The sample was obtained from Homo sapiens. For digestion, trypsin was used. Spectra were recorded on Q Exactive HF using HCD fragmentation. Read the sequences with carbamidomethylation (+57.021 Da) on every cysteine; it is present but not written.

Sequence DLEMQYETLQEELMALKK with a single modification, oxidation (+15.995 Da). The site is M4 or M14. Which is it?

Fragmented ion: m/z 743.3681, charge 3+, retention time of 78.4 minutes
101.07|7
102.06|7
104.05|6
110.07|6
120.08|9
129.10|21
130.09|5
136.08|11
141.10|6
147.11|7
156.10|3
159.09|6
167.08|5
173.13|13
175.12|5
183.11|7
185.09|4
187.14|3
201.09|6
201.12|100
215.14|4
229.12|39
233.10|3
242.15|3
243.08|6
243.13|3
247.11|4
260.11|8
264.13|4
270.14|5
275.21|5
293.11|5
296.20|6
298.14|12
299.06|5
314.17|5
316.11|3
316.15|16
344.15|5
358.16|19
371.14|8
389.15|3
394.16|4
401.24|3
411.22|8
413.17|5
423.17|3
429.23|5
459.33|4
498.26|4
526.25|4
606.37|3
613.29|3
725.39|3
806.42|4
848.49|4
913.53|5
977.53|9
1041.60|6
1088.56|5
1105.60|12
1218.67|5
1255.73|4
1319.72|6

The fragment evidence, y8+ at 977.53, y9+ at 1105.60 and y11+ at 1319.72, agrees with M14 but not with M4. The modification is located at M14, i.e. DLEMQYETLQEELM[+15.9949]ALKK.

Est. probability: 0.99
Peaks accounted for: 101.07 [Imm-Q] | 102.06 [Imm-E] | 104.05 [Imm-M] | 129.10 [y1-H2O+] | 130.09 [y1-NH3+] | 136.08 [Imm-Y] | 147.11 [y1+] | 187.14 [internal-TL-CO] | 201.12 [a2+] | 215.14 [internal-TL] | 229.12 [b2+] | 242.15 [internal-LQ] | 243.13 [internal-LE] | 260.11 [internal-MQ] | 275.21 [y2+] | 293.11 [internal-YE] | 358.16 [b3+] | 371.14 [internal-EMQ-H2O] | 389.15 [internal-EMQ] | 394.16 [internal-YET] | 423.17 [internal-MQY] | 459.33 [y4+] | 606.37 [y5+] | 806.42 [y13++] | 848.49 [y7+] | 913.53 [y8-CH4SO+] | 977.53 [y8+] | 1041.60 [y9-CH4SO+] | 1088.56 [y9-NH3+] | 1105.60 [y9+] | 1218.67 [y10+] | 1255.73 [y11-CH4SO+] | 1319.72 [y11+]